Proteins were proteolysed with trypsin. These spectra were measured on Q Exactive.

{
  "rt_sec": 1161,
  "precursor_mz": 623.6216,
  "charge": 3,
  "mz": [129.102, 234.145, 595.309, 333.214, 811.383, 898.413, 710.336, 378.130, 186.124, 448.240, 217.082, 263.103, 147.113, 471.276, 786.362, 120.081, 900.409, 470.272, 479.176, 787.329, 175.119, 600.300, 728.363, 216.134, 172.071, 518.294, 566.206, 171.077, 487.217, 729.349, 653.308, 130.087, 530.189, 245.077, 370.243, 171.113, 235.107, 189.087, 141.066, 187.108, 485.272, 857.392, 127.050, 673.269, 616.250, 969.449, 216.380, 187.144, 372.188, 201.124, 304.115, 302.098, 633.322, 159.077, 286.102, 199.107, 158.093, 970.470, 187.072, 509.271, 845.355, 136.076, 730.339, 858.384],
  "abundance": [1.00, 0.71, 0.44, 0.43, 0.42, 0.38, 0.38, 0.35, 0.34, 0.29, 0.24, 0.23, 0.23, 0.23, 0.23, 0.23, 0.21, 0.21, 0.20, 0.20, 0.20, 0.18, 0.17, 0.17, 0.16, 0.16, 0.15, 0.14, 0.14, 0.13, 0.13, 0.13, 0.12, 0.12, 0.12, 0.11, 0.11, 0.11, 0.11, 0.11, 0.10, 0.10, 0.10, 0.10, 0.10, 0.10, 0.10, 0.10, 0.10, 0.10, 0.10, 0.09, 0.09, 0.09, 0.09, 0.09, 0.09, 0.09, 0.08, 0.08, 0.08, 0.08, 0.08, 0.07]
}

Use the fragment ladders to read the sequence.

The 3+ precursor ion, m/z 623.6216, has neutral mass 1867.843 Da.

Series: y; read from: C-terminus; start: water plus a proton (19.018):
y1 147.113: +128.095 = K
y2 234.145: +87.032 = S
y3 333.214: +99.069 = V
y4 448.240: +115.026 = D
y5 595.309: +147.069 = F
y6 710.336: +115.027 = D
y7 811.383: +101.047 = T
y8 898.413: +87.030 = S
y9 969.449: +71.036 = A
End of the y ladder to MH+: 899.40 = a gap, left open

The b ladder begins at 1.007 (a proton) and is read from the N-terminus:
b2 171.113: +170.106 = possibly A + V, or G + L/I (order not shown)
b4 370.243: +199.130 = possibly A + K (order not shown)
b5 485.272: +115.029 = D
b6 600.300: +115.028 = D
b(n) 786.362: +186.062 = possibly W, or A + D, or E + G (order not shown)
b(n) 900.409: +114.047 = N

These steps get as far as {170.106}{199.130}DD{186.062}NASTDFDVSK, leaving the gaps open.

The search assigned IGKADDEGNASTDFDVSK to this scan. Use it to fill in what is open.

- IG: calculated 170.106, observed 170.106
- KA: calculated 199.132, observed 199.130
- EG: calculated 186.064, observed 186.062
The peptide's calculated mass is 1867.844 Da.

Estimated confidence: confident, 99%
Peak labels:
129.102 y1-H2O
234.145 y2
595.309 y5
333.214 y3
811.383 y7
898.413 y8
710.336 y6
378.130 int(DFD)
186.124 int(GK)
448.240 y4
217.082 int(TD)
263.103 int(DF)
147.113 y1
786.362 b8
120.081 imm F
900.409 b9
479.176 int(TDFD)
600.300 b6
216.134 y2-H2O
172.071 int(GN)
171.077 int(ST-H2O)
130.087 y1-NH3
245.077 int(DE)
370.243 b4
171.113 b2
235.107 int(DF-CO)
189.087 int(ST)
141.066 int(AS-H2O)
187.108 int(VS)
485.272 b5
969.449 y9
372.188 int(GKAD)
304.115 int(STD)
302.098 int(ADD)
159.077 int(AS)
286.102 int(STD-H2O)
187.072 int(AD)